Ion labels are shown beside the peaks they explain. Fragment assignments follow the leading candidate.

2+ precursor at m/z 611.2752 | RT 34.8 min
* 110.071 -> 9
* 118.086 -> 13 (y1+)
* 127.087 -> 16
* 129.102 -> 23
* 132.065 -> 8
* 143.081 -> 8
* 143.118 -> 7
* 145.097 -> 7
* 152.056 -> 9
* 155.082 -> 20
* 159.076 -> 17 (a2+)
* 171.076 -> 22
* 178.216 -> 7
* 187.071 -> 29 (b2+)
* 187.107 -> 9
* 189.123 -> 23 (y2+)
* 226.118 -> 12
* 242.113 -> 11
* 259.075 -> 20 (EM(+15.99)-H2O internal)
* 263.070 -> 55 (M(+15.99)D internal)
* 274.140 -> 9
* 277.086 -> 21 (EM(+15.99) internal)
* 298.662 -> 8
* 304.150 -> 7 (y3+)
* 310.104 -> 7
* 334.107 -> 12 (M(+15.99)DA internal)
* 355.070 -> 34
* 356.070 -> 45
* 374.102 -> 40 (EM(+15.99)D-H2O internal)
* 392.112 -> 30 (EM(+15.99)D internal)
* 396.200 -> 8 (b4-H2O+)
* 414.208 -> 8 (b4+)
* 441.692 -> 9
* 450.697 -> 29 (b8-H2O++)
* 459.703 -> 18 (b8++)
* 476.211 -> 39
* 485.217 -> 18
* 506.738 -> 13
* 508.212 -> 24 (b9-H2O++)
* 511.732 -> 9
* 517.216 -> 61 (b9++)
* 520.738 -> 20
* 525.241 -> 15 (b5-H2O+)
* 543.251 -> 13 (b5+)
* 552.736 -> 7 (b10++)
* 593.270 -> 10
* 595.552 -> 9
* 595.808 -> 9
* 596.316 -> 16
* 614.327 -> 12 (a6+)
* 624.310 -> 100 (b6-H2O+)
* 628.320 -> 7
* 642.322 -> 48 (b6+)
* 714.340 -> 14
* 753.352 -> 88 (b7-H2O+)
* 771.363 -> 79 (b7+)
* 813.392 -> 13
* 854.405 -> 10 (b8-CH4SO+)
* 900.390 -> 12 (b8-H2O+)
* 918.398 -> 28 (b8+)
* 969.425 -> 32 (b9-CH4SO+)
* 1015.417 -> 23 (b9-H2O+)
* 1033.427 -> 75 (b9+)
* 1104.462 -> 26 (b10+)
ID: EGAREVEM(+15.99)DAV
Confidence: high
Monoisotopic mass: 1220.5343 Da | Error: +1.3 ppm | Cleavages seen: 8 of 10 | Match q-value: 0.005 | Protein match: Carbamoyl-phosphate synthase [ammonia], mitochondrial (CPS1, P31327) | Residues whose order the peaks leave open: E1-G2, A3-R4

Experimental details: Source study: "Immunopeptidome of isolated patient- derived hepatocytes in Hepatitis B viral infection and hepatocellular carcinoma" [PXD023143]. The analysed material came from Homo sapiens. Sample details: extract: HLA-I bound peptides (immunoprecipitation). Data were acquired on peptides that had not been treated with a protease. The spectra come from Orbitrap Fusion Lumos, and fragmentation was by HCD.